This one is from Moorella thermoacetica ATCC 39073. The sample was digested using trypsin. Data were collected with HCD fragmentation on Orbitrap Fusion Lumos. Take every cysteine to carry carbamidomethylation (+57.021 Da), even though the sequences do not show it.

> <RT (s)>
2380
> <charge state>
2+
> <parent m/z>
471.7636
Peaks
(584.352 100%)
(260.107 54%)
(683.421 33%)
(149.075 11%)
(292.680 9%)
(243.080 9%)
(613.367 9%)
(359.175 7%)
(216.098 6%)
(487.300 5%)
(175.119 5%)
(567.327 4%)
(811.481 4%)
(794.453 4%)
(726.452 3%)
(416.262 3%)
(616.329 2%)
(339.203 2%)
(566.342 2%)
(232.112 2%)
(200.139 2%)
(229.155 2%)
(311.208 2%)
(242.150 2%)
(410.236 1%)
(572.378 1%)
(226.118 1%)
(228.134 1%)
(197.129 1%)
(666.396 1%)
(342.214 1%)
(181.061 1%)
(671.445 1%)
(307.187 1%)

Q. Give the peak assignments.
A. y(1) at 175.119 | internal VP at 197.129 | internal QV-CO at 200.139 | internal PAG at 226.118 | internal QV at 228.134 | a(2) at 232.112 | internal AGL at 242.150 | b(2)-NH3 at 243.080 | b(2) at 260.107 | y(6)²⁺ at 292.680 | internal PAGL at 339.203 | y(7)²⁺ at 342.214 | b(3) at 359.175 | y(4) at 416.262 | y(5) at 487.300 | y(6)-NH3 at 567.327 | y(6) at 584.352 | y(7)-NH3 at 666.396 | y(7) at 683.421 | y(8)-NH3 at 794.453 | y(8) at 811.481

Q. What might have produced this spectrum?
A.
* MQVPAGLAR	0.99

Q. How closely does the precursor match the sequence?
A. Theory gives m/z 471.7631; the error is then +1.0 ppm.